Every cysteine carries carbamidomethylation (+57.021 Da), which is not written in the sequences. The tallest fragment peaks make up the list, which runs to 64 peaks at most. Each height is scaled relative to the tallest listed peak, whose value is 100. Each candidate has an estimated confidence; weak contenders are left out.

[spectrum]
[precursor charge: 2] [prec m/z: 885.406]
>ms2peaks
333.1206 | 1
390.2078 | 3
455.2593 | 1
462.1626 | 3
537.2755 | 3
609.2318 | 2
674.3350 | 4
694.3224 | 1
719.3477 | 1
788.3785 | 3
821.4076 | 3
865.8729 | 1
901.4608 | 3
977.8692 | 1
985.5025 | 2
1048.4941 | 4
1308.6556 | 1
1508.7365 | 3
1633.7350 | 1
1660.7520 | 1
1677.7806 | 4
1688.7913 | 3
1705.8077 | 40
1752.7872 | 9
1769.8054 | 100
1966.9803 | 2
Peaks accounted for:
390.2078: y_3 +SQR
537.2755: y_4 +F
674.3350: y_5 +H
788.3785: y_6 +N
901.4608: y_7 +L
1048.4941: y_8 +M(+15.99)
1308.6556: y_10 +FI
719.3477: y_11 2+ +E
1508.7365: y_12 +A
333.1206: b_3 +M(+15.99)NA
462.1626: b_4 +E
609.2318: b_5 +F
1769.8054: precursor
Suggested sequence: M(+15.99)NAEFIM(+15.99)LNHFSQR
Match confidence: very high
Calculated monoisotopic mass: 1768.8025 Da
Observed mass: 1768.797 Da

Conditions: The sample derives from Mus musculus. The sample: treatment: proximity-dependent biotinylation of Lima1 interactors; extract: anti-biotin antibody enrichment of biotinylated peptides. Proteolytic enzyme: trypsin. Instrument | timsTOF Pro. These are deconvoluted peaks, so an ion of higher charge, the precursor included, can appear at its 1+ m/z.